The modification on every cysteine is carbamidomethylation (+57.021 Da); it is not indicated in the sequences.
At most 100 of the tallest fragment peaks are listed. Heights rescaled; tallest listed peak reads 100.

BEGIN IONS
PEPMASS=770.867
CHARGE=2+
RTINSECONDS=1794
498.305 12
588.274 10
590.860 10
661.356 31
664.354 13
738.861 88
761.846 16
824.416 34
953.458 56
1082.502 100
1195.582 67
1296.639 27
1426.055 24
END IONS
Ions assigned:
y6	661.356
y7	824.416
y8	953.458
y9	1082.502
y10	1195.582
y11	1296.639
b5	588.274
parent-CH4SO++	738.861
parent-H2O++	761.846
ID: M(+15.99)PTLEEYGT(+27.99)NLTK [tentative] or M(+15.99)PTLEEYGTNLT(+27.99)K [tentative]
Observed mass: 1539.719 Da

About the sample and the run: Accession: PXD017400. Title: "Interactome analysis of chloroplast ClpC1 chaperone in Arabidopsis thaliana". Biological source: Arabidopsis thaliana. Sample details: material: rosette leaf, StrepTactin affinity eluate. Cleavage enzyme: trypsin. Acquired on Q Exactive.